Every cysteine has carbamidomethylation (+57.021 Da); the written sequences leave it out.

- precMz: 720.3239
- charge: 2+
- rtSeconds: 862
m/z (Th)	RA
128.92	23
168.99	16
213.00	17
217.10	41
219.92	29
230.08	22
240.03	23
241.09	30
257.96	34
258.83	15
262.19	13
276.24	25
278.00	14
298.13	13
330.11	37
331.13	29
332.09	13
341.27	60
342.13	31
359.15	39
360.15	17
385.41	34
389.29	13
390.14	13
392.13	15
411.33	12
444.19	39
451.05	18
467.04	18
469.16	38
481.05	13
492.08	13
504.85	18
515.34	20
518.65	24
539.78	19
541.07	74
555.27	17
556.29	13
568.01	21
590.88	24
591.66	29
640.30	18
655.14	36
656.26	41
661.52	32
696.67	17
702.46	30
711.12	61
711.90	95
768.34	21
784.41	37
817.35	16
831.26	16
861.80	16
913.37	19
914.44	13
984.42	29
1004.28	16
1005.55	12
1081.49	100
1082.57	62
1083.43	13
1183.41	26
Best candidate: QETPAEEGEQGEK[Label:13C(6)15N(2)] 0.99
Formula: C51[13C]6H90N14[15N]2O27
Calculated monoisotopic mass: 1438.6303 Da
Share of listed intensity explained: 42%
Source protein: Eukaryotic initiation factor 4F subunit p150 (TIF4631, P39935)
Protein positions: 274-286
Residues the ladder does not order: Q1-E2, G8-E9, G11-K13
Fragment ions: 1081.49 is y10 | 541.07 is y10^2+ | 1082.57 is y10 13C | 711.12 is parent-18^2+ | 341.27 is y3 | 656.26 is b6 | 359.15 is b3 | 469.16 is y4 | 784.41 is y7 | 655.14 is y6 | 257.96 is b2 | 241.09 is b2-17 | 984.42 is y9 | 240.03 is b2-18 | 230.08 is a2 | 768.34 is b7-17 | 913.37 is y8 | 914.44 is y8 13C

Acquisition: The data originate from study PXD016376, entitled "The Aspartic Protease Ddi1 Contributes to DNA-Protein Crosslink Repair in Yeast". Sample origin: Saccharomyces cerevisiae. Sample details: material: chromatin fraction. Protein cleavage by trypsin. How were the spectra acquired? On Orbitrap Fusion, using HCD. Fragment tolerance: 0.5 m/z.